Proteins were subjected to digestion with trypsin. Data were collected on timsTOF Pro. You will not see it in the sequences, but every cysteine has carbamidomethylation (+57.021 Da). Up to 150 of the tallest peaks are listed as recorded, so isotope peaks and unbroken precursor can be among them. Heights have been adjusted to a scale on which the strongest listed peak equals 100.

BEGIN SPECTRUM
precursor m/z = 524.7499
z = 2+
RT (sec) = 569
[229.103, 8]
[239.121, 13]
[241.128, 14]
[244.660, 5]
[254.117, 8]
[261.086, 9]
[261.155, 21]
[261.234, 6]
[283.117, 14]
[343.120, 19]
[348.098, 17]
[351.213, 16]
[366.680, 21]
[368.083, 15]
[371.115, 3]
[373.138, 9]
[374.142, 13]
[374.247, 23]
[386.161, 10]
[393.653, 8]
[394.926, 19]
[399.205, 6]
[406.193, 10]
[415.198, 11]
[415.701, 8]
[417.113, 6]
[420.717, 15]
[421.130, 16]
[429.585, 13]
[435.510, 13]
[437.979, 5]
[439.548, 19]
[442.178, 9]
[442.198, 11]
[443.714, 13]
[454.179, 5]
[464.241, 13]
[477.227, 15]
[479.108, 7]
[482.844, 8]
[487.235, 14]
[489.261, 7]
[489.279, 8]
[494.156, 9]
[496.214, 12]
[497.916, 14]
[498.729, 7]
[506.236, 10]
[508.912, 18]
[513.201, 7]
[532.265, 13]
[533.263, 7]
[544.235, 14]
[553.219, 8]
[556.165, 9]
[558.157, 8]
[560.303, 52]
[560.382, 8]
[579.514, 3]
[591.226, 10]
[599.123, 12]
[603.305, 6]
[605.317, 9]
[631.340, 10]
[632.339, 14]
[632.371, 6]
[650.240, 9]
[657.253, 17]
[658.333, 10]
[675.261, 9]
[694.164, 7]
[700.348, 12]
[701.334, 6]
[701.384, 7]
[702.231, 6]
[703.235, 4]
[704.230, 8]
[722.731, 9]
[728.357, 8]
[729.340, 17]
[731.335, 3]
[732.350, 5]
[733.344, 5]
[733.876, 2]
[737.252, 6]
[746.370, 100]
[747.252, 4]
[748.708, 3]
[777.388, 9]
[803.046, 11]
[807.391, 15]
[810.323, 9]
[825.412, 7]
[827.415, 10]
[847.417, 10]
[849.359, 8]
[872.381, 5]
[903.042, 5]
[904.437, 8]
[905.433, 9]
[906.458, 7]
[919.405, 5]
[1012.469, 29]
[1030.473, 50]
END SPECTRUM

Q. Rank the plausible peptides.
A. GSGTN[Deamidated]AADINK, secure, 99%

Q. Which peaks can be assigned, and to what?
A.
261.155,y2
374.247,y3
489.261,y4
560.303,y5
631.340,y6
746.370,y7
847.417,y8
904.437,y9
675.261,b8
728.357,y7-H2O
729.340,y7-NH3
443.714,y9-H2O++
487.235,y10-H2O++
657.253,b8-H2O
373.138,int. N[Deamidated]AAD
905.433,y9 M+1

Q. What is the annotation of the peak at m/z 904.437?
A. Assignment for m/z 904.437: y9, i.e. the last 9 residues (GTNAADINK), charge 1+.

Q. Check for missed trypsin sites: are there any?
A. No site was missed.